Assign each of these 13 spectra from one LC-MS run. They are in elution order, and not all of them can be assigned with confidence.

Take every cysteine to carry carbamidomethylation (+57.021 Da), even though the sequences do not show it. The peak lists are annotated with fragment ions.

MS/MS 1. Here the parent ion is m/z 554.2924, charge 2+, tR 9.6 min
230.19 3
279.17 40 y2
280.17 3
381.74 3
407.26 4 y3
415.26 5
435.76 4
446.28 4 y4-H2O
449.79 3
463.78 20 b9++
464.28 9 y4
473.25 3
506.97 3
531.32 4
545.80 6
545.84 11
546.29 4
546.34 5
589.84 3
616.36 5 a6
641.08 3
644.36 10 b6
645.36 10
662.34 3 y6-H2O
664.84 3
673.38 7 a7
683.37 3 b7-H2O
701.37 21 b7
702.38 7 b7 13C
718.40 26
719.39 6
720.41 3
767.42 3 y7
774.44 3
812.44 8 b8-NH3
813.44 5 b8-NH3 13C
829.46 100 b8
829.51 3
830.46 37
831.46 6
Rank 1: RALSSEGKPY
Est. probability: 95%
Alternatives: none close

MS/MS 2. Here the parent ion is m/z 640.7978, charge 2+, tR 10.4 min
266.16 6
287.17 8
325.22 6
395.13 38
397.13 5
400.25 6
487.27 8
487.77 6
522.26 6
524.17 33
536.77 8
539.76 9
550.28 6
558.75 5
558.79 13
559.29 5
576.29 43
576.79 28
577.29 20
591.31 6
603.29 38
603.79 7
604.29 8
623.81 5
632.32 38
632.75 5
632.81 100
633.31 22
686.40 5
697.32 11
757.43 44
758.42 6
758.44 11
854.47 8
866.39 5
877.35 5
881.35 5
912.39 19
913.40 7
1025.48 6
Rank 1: unidentified

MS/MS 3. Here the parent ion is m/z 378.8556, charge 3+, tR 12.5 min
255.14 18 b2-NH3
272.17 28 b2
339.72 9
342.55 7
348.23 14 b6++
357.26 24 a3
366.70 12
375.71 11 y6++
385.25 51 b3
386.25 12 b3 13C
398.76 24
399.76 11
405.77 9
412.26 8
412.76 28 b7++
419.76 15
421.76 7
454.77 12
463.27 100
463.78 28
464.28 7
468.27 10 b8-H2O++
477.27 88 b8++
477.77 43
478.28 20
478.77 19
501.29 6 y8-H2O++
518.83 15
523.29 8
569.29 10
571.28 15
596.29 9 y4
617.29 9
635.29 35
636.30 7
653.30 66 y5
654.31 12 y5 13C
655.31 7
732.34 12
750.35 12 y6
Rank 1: DRLPGREEY
Est. probability: 99%
Alternatives: none close

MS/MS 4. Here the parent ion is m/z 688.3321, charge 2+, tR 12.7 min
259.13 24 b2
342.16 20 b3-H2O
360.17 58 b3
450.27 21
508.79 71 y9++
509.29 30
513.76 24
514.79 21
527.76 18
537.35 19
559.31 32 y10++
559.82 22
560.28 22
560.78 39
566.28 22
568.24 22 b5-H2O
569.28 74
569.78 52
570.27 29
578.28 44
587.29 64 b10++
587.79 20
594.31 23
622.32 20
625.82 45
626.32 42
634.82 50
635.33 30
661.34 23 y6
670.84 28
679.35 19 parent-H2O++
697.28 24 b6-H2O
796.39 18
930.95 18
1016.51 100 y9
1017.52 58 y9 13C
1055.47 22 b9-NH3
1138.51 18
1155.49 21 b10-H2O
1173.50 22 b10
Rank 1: EETPEEKQTTIA
Est. probability: 90%
Alternatives: none close

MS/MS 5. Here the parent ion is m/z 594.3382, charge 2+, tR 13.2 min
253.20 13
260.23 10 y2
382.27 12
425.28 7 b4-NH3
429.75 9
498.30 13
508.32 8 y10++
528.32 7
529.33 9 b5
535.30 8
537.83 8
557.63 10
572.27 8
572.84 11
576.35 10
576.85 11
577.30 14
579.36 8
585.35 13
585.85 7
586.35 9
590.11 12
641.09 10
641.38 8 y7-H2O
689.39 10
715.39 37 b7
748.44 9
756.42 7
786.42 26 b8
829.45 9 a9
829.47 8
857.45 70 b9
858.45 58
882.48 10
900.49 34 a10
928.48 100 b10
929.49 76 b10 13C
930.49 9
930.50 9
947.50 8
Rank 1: TAIRSGEAAAKL
Est. probability: 99%
Alternatives: none close

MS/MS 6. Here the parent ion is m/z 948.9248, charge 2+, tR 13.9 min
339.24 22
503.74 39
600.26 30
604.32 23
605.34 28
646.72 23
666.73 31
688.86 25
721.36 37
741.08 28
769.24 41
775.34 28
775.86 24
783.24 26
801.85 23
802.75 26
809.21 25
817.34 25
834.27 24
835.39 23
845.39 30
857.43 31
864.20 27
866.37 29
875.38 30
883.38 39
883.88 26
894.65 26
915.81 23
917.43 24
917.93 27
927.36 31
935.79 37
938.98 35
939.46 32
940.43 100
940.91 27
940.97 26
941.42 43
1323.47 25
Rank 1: unassigned

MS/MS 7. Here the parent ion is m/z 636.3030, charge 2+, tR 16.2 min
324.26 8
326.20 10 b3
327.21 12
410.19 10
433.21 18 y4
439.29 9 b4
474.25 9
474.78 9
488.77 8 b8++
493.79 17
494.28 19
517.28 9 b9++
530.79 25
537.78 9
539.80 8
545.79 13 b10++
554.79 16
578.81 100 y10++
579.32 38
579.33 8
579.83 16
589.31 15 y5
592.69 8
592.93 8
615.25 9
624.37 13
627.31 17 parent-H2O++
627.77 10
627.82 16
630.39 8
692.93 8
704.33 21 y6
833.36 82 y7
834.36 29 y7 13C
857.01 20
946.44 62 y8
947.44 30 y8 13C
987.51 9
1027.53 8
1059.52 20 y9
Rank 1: DPIIEDRHGGY
Est. probability: 99%
Alternatives: none close

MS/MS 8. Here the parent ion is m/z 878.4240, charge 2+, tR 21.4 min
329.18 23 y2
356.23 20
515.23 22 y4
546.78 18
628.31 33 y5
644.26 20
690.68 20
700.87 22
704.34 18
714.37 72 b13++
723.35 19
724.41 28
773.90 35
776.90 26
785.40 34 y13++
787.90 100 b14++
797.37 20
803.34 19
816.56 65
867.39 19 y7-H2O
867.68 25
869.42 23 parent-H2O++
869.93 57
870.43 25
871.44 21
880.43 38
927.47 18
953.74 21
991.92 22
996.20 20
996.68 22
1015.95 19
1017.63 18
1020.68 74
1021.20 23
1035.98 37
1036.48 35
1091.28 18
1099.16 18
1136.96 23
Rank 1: ADKPETTKEQLGEFY
Est. probability: 90%
Alternatives: none close

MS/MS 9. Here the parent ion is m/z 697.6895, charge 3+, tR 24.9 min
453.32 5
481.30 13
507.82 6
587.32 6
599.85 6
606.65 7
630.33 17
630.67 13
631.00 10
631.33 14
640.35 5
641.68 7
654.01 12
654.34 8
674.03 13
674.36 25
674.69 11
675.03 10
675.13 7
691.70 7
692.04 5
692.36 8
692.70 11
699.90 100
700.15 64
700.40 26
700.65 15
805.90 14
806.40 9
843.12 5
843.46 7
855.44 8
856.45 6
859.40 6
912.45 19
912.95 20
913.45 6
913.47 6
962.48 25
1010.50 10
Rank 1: no reliable match

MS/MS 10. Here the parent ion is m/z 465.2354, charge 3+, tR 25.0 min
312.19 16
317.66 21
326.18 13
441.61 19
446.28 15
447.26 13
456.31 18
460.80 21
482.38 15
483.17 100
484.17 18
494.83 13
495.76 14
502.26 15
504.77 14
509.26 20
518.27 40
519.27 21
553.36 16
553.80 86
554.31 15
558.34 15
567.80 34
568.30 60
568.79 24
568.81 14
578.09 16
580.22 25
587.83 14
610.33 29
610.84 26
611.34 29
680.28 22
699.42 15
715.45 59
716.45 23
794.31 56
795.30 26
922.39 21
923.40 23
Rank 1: not identified

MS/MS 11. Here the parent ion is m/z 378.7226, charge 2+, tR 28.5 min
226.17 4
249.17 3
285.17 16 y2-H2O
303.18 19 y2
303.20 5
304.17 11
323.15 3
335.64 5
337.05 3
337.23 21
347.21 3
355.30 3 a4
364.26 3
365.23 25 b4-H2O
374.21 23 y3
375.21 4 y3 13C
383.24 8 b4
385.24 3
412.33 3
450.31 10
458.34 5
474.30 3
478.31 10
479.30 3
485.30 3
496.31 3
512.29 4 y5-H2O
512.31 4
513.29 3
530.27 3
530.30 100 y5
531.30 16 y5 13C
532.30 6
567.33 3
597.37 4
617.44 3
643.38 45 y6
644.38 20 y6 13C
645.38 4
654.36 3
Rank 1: LLGVAHF
Est. probability: 75%
Alternatives: none close

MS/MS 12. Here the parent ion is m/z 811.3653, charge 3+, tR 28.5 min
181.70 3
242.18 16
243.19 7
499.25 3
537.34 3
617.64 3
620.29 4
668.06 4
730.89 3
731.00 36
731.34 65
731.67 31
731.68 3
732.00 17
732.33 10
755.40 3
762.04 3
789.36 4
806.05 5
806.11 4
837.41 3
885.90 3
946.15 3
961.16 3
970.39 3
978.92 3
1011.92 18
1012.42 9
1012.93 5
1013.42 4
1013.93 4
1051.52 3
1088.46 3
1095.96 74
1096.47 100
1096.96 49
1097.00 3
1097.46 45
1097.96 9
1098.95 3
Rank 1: unassigned

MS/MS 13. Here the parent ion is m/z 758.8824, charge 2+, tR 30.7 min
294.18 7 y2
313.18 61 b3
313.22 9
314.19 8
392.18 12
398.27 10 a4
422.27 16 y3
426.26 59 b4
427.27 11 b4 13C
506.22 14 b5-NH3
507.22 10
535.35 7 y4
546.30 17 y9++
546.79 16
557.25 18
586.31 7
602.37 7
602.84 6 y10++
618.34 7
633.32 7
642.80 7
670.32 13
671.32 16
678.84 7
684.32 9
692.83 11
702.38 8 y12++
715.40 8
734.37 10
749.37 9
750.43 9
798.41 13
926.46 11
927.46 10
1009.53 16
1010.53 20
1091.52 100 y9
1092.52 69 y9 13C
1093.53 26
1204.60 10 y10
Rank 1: [Acetyl]-AAQIPESDQIKQF
Est. probability: 95%
Alternatives: none close

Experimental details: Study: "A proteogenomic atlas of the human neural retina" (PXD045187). Source species: Homo sapiens. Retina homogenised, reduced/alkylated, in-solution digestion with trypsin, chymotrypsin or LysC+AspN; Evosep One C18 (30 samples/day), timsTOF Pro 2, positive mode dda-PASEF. Experimental condition: material: neural retina; clinical group: healthy (no visual impairment). Proteolysis: chymotrypsin. MS used: timsTOF Pro 2. Fragments were measured at unit resolution, so match them within 0.5 m/z.